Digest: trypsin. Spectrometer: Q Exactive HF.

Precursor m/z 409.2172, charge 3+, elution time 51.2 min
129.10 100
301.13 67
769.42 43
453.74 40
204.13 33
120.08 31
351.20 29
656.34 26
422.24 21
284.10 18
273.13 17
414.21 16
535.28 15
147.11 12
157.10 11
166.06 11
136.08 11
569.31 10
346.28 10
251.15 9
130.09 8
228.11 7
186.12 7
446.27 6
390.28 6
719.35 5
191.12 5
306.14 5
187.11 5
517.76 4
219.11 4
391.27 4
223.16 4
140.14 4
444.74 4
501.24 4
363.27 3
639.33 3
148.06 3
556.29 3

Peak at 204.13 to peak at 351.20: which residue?
A gap of 147.07 fits phenylalanine (F), residue mass 147.07.

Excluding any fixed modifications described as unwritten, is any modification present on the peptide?
No modification to report.

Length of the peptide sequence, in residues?
Its length is 11 residues.

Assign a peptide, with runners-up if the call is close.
{"GVYHLSFAFGK": 0.99}

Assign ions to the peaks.
129.10: a(2)
301.13: int. YH
769.42: y(7)
453.74: y(8)(2+)
204.13: y(2)
120.08: imm. F
351.20: y(3)
656.34: y(6)
422.24: y(4)
273.13: int. YH-CO
414.21: int. YHL
535.28: y(9)(2+)
147.11: y(1)
157.10: b(2)
136.08: imm. Y
569.31: y(5)
251.15: int. HL
130.09: y(1)-NH3
186.12: y(2)-H2O
191.12: int. FA-CO
306.14: int. SFA
187.11: y(2)-NH3
219.11: int. FA
223.16: int. HL-CO
444.74: y(8)-H2O(2+)
501.24: int. YHLS
639.33: b(6)-H2O